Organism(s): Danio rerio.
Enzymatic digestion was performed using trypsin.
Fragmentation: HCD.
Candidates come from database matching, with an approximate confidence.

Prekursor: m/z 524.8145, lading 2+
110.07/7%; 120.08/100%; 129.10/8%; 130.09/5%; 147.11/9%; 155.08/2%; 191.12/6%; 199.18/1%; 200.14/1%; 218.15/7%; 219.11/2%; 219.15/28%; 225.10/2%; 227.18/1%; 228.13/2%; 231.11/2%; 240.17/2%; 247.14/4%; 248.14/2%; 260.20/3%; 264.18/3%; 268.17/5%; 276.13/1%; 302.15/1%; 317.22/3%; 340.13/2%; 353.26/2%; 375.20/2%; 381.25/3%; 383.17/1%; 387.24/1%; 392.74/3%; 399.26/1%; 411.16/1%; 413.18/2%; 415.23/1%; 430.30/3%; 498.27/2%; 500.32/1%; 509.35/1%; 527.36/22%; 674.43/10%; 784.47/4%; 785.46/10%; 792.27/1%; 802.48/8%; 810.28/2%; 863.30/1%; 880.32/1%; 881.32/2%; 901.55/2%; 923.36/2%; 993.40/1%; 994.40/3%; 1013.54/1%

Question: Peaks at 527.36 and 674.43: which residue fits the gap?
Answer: The two peaks differ by 147.07; this matches phenylalanine (F), residue mass 147.07.

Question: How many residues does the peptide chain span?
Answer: The peptide is 9 residues long.

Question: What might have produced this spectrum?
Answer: FVQFPGLLK [almost certain, 99%]

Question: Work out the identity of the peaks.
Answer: y1 at 147.11, y2 at 260.20, y4 at 430.30, y5 at 527.36, y5++ at 264.18, y6 at 674.43, y7 at 802.48, y8 at 901.55, b2 at 247.14, b3 at 375.20, y1-H2O at 129.10, y1-NH3 at 130.09, y7-NH3 at 785.46, a2 at 219.15, int. PG at 155.08, int. LL-CO at 199.18, int. VQ-CO at 200.14, int. LL at 227.18, int. VQ at 228.13, int. QF-CO at 248.14, int. PGL at 268.17, int. QF at 276.13, int. FPG at 302.15, int. PGLL at 381.25, int. FPGL at 415.23, F immonium at 120.08

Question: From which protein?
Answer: Fish-egg lectin-like isoform X1 (si:ch211-251f6.7, A0AC58GIX1), residues 96 to 104 (other genes whose proteins hold it: 1).